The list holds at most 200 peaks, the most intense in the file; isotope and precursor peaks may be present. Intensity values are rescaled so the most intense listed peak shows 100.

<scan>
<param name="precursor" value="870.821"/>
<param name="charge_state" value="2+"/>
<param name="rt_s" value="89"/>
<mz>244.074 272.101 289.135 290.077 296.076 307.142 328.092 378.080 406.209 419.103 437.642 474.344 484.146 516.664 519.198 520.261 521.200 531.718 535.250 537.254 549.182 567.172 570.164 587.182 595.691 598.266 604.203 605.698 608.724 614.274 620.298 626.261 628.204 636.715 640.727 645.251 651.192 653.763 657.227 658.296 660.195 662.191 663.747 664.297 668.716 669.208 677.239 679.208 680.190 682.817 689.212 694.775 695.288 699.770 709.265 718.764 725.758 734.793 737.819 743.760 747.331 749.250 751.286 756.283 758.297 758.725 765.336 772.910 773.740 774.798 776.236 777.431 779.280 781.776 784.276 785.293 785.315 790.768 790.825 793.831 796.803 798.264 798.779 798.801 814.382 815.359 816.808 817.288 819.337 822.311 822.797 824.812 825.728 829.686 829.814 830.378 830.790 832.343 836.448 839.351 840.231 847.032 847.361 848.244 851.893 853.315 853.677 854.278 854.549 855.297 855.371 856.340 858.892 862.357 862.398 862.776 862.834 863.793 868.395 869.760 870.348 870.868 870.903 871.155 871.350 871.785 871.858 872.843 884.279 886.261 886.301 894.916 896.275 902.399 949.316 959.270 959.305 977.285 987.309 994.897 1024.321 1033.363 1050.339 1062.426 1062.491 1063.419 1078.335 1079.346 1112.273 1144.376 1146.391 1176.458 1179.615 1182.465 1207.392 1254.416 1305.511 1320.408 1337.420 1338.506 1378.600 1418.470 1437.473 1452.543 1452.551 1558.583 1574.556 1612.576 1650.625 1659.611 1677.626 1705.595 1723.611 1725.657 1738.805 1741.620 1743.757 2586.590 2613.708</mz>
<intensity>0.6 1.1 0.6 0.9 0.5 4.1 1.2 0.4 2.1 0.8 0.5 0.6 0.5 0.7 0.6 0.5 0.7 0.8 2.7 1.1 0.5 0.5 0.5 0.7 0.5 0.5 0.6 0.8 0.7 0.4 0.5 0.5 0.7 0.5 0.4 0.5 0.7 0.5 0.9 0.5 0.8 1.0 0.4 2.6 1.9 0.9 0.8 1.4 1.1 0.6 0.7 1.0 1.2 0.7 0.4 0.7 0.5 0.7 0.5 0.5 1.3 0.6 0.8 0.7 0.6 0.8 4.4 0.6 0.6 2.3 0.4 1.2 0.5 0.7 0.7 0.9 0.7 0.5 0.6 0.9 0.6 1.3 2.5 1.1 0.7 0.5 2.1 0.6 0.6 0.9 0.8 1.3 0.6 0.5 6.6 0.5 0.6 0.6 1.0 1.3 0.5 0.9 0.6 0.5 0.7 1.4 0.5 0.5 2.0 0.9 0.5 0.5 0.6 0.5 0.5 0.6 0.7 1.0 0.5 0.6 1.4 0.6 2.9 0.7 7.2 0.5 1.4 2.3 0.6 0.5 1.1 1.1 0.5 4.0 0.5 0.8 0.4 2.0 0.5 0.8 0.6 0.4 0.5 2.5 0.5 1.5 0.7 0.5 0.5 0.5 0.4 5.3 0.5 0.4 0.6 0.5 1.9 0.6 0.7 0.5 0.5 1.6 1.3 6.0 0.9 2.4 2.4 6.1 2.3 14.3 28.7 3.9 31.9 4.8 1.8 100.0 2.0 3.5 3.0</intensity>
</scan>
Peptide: EC(cam)M(ox)QNC(cam)HTEEVC(cam)K
Match probability: 90%
Alternatives: nothing close
PTMs: carbamidomethylation on C2, oxidation on M3, carbamidomethylation on C6 and carbamidomethylation on C12
Monoisotopic mass: 1739.6372 Da
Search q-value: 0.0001
Labelled peaks: 1176.458 = y9 | 765.336 = y6 | 307.142 = y2 | 902.399 = y7 | 535.250 = y4 | 664.297 = y5 | 1062.426 = y8 | 406.209 = y3 | 679.208 = b5 | 747.331 = y6-H2O | 662.191 = b5-NH3 | 290.077 = b2 | 959.270 = b7-NH3 | 419.103 = b3-H2O | 531.718 = y8 2+

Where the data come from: Proteins were digested with trypsin. Run on timsTOF Pro.